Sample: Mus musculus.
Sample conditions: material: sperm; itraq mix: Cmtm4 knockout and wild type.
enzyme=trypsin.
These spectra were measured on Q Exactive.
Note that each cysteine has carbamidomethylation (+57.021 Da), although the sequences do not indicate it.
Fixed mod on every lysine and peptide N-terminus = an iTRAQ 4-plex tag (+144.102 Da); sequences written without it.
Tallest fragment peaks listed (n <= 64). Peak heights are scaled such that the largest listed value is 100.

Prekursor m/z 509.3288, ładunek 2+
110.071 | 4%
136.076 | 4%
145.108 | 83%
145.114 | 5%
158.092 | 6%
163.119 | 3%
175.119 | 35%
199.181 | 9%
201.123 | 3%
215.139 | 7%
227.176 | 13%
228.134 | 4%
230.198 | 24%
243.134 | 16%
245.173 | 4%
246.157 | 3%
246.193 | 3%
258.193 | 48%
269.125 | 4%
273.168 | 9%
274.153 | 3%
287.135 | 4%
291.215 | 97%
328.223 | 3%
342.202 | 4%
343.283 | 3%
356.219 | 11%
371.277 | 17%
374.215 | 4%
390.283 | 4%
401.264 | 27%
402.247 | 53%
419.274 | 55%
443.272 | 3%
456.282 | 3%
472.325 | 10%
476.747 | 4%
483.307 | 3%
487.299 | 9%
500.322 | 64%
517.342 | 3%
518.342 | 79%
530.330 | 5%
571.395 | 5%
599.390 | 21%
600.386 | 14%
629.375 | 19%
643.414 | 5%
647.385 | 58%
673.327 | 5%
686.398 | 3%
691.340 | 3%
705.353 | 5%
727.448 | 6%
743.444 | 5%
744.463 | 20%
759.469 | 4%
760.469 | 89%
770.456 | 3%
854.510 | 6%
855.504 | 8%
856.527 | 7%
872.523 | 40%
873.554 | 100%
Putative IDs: {"LLEVAGK": 0.70, "another sequence or form": 0.30}
Explained peaks:
- y1, 291.215
- y6, 760.469
- intact tag, 145.108
- y4, 518.342
- b3, 500.322
- y5, 647.385
- y3, 419.274
- y3-17, 402.247
- b1, 258.193
- y3-18, 401.264
- a1, 230.198
- b4, 599.390
- y5-18, 629.375
- b2, 371.277
- internal-LE, 243.134
- a3, 472.325
- internal-LE-28, 215.139
- b6, 727.448
- y6-17, 743.444
- a4, 571.395
- internal-VAG, 228.134
- internal-LEV, 342.202
- a2, 343.283